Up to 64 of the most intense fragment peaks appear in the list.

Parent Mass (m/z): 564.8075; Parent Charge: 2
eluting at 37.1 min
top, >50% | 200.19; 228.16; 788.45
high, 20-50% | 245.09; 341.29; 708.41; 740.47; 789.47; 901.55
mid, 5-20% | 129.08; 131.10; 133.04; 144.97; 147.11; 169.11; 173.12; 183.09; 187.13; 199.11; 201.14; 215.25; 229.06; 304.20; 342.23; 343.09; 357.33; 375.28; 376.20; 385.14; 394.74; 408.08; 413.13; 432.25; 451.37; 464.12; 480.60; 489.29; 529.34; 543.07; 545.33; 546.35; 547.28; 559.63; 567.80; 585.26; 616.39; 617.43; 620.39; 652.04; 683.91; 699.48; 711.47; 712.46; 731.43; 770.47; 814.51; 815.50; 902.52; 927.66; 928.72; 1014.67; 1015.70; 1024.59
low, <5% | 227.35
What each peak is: 147.11 (y1+), 376.20 (y4+), 489.29 (y5+), 620.39 (y6+), 788.45 (y8+), 394.74 (y8++), 901.55 (y9+), 451.37 (y9++), 1014.67 (y10+), 228.16 (b2+), 341.29 (b3+), 129.08 (y1-H2O+), 187.13 (y2-NH3+), 770.47 (y8-H2O+), 200.19 (a2+), 789.47 (y8+ isotope), 902.52 (y9+ isotope), 1015.70 (y10+ isotope)
Assignment: NIIPAMLGDGK, 0.99
Formula: C49H85N13O15S
Calculated mass: 1127.6009 Da
Precursor error: -0.4 ppm
Explained intensity: 52%
Backbone bonds with an ion: 7 of 10
Protein: Glucose-1-phosphate adenylyltransferase (glgC, Q9L385)
Position in protein: 222-232
Observed mass: 1127.600 Da
Residues the ladder does not order: P4-A5, G8-G10

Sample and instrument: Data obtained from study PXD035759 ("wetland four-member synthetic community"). Sample details: organism: Ruminiclostridium cellulolyticum + Desulfovibrio vulgaris + Methanospirillum hungatei + Methanosaeta concilii; strain: H10 + Hildenborough + JF-1 + GP6; material: cells (quad-culture cell pellet); medium: modified VM medium with 10 g/L cellulose. Proteolysis: trypsin. Instrument: LTQ Orbitrap Elite (fragmentation by HCD). Fragment masses are of low resolution, good to about 0.5 m/z.